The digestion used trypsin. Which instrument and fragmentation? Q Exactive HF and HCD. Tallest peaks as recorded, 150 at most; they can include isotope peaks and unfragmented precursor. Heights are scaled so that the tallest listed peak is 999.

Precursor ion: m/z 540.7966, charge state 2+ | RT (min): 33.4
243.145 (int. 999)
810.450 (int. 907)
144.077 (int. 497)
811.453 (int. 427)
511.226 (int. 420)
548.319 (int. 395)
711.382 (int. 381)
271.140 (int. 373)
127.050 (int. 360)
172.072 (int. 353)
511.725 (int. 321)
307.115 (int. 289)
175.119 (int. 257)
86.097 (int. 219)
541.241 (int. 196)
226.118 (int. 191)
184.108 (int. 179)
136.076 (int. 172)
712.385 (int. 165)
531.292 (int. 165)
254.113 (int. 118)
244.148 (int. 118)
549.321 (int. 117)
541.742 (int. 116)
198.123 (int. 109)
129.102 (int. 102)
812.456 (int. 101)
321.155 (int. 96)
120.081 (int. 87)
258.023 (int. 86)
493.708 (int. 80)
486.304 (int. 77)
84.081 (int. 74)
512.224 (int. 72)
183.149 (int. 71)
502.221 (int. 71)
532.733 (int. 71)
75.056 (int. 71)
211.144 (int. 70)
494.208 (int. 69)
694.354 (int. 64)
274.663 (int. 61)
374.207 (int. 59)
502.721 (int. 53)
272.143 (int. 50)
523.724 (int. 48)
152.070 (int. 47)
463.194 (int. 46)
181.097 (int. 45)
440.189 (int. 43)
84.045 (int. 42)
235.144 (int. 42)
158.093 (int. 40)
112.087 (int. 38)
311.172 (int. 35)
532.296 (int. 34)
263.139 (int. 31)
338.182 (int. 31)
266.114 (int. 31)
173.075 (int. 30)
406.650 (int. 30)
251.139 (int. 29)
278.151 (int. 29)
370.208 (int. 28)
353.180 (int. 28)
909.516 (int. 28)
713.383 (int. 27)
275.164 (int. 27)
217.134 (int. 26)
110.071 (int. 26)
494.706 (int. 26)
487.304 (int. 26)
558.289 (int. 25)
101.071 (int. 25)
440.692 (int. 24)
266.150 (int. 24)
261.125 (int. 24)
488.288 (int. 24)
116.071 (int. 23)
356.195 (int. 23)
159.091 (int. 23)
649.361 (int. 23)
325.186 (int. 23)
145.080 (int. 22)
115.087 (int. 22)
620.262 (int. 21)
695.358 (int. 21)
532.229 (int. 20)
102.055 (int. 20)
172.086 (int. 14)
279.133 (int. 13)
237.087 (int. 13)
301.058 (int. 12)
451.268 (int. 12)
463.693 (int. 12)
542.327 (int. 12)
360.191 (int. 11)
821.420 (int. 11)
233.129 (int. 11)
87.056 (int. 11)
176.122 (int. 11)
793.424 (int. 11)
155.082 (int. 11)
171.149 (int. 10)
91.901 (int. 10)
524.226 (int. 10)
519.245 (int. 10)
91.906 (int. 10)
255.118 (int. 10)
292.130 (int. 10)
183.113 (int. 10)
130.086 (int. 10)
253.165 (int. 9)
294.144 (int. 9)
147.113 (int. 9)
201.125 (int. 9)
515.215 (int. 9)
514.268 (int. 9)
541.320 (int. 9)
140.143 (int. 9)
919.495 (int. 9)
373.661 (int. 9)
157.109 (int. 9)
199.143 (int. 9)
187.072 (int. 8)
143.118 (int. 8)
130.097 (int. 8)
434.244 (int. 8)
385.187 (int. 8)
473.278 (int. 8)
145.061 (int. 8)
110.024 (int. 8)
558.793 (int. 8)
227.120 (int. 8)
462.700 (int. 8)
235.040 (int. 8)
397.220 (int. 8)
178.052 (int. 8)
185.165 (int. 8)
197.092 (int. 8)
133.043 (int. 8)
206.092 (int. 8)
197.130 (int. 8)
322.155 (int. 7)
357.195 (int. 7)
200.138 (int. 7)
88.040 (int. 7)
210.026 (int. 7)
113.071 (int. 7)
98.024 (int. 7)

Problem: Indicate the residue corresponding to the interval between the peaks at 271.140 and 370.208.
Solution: gap=99.068; residue=valine (V); residue mass=99.068

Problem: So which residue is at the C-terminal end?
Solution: Residue: arginine (R).

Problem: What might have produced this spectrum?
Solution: {"(cam)-NVVYPLYR": 0.85, "something else": 0.15}

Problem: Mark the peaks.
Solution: a2 (243.145); y6 (810.450); a1 (144.077); y6 M+1 (811.453); y4 (548.319); y5 (711.382); b2 (271.140); b1 (172.072); y1 (175.119); imm L/I (86.097); imm Y (136.076); y5 M+1 (712.385); y4-17 (531.292); b2-17 (254.113); a2 M+1 (244.148); y4 M+1 (549.321); y6 M+2 (812.456); y2-17 (321.155); PL-28 internal (183.149); PL internal (211.144); y5-17 (694.354); y4(2+) (274.663); YPL internal (374.207); b2 M+1 (272.143); VY-28 internal (235.144); y1-17 (158.093); imm R-17 (112.087); y4-17 M+1 (532.296); VY internal (263.139); y2 (338.182); b1 M+1 (173.075); b3 (370.208); b3-17 (353.180); y7 (909.516); y5 M+2 (713.383); y4(2+) M+1 (275.164); y4-17(2+) (266.150); YP internal (261.125); y5(2+) (356.195); a1 M+1 (145.080); y5-17 M+1 (695.358); y3 (451.268); VYP internal (360.191); YP-28 internal (233.129); imm N (87.056); y1 M+1 (176.122); y6-17 (793.424); VV-28 internal (171.149); b2-17 M+1 (255.118); y1-18 (157.109); VV internal (199.143); y3-17 (434.244); VYPL internal (473.278); y2-17 M+1 (322.155)